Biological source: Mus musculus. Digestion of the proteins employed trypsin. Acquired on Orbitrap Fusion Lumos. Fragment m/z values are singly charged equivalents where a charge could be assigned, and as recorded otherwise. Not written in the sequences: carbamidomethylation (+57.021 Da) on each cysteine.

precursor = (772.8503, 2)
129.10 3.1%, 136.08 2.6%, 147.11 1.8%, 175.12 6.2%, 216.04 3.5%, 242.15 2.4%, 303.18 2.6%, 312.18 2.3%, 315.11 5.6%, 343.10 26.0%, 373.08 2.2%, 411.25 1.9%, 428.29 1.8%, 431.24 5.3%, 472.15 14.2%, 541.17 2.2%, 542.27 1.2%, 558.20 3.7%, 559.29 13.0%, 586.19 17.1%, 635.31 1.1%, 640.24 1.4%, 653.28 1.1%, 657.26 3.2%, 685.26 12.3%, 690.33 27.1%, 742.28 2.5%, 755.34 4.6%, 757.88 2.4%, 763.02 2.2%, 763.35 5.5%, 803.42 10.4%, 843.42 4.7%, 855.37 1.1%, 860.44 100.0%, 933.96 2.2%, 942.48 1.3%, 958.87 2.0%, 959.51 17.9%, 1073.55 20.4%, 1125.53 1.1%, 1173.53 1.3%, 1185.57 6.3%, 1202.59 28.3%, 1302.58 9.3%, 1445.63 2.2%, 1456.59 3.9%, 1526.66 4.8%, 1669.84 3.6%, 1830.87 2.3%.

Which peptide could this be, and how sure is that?
VY(ph)ENVGLMQQQR
Posterior probability: 99%

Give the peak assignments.
136.08 immonium Y | 175.12 y1 | 216.04 immonium Y(ph) | 303.18 y2 | 315.11 a2 | 343.10 b2 | 373.08 Y(ph)E internal | 431.24 y3 | 472.15 b3 | 542.27 y4-NH3 | 558.20 a4 | 559.29 y4 | 586.19 b4 | 657.26 a5 | 685.26 b5 | 690.33 y5 | 742.28 b6 | 803.42 y6 | 843.42 y7-NH3 | 855.37 b7 | 860.44 y7 | 942.48 y8-NH3 | 959.51 y8 | 1073.55 y9 | 1185.57 y10-NH3 | 1202.59 y10 | 1445.63 y11